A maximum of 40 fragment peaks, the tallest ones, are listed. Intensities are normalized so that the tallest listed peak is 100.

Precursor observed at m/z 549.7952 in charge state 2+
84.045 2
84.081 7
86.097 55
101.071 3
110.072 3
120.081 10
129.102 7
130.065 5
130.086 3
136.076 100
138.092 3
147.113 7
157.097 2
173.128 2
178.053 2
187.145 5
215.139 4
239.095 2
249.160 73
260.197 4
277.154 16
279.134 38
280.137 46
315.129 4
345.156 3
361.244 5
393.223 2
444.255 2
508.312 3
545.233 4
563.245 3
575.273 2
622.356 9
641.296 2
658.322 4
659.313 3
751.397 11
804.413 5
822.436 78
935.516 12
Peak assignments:
ion	m/z
y1+	147.113
y2+	260.197
y3+	361.244
y4+	508.312
y5+	622.356
y6+	751.397
y7+	822.436
y8+	935.516
b2+	277.154
y1-H2O+	129.102
y1-NH3+	130.086
a2+	249.160
internal TI-CO	187.145
internal TI	215.139
internal AEN	315.129
Imm-E-H2O	84.045
Imm-K-NH3	84.081
Imm-L/I	86.097
Imm-F	120.081
Imm-Y	136.076
Proposed sequence: YLAENFTIK - 99%
Modifications: none
Molecular formula: C52H79N11O15
Precursor mass error: +0.1 ppm
Matched intensity: 75%
Cleavages seen: 8 of 8
Neutral mass: 1097.576 Da
Order not fixed by the main ion series: none

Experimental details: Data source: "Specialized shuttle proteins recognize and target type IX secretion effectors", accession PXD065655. Species sampled: Flavobacterium johnsoniae. Experimental condition: strain: CJ1827 (streptomycin-resistant derivative of ATCC 17061); material: cell lysate; medium: Casitone Yeast Extract (CYE); extract: anti-GFP co-immunoprecipitation after DSSO cross-linking. Cleaved with trypsin. Recorded on Q Exactive Plus. Multiply charged fragments may be listed at their singly charged m/z, since the data were charge-deconvoluted.